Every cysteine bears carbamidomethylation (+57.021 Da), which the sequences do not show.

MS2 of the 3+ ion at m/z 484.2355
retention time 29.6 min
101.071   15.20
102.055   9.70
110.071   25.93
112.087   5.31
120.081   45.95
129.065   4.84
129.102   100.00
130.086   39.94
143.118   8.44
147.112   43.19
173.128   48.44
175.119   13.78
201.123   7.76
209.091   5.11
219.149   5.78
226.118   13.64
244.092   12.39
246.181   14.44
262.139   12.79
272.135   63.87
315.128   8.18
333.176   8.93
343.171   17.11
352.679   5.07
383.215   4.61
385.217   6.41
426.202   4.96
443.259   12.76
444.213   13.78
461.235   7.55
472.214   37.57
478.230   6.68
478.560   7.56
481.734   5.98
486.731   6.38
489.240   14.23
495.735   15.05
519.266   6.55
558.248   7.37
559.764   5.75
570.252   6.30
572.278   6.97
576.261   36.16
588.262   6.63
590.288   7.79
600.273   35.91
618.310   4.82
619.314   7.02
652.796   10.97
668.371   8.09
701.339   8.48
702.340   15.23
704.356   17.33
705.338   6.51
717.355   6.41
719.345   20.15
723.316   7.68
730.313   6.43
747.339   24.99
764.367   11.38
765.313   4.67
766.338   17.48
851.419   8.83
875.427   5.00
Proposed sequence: RN[Deamidated]AEQFKDQADK
Est. probability: 0.90
Other candidates: none found
Modifications: deamidation on N2; Order taken from the database: R1-N2
Labelled peaks: {"147.112": "y1", "262.139": "y2", "333.176": "y3", "461.235": "y4", "576.261": "y5", "704.356": "y6", "352.679": "y6++", "851.419": "y7", "590.288": "y10++", "272.135": "b2", "343.171": "b3", "472.214": "b4", "600.273": "b5", "747.339": "b6", "875.427": "b7", "495.735": "b8++", "559.764": "b9++", "652.796": "b11++", "129.102": "y1-H2O", "130.086": "y1-NH3", "444.213": "y4-NH3", "558.248": "y5-H2O", "481.734": "y8-NH3++", "730.313": "b6-NH3", "486.731": "b8-H2O++", "572.278": "a5", "719.345": "a6", "478.230": "precursor-H2O+++", "478.560": "precursor-NH3+++", "244.092": "int DQ", "315.128": "int DQA", "101.071": "Q immonium", "102.055": "E immonium", "112.087": "R-NH3 immonium", "120.081": "F immonium"}

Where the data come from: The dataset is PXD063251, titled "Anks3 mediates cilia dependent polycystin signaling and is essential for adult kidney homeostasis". Source species: Mus musculus. Sample details: strain: Pkd1 flox/flox; Pax8rtTA; TetOCre; material: primary kidney cell culture; extract: anti-Anks3 immunoprecipitate, 75 kDa gel band. Protease used: trypsin. Tandem mass spectra were obtained on Q Exactive Plus.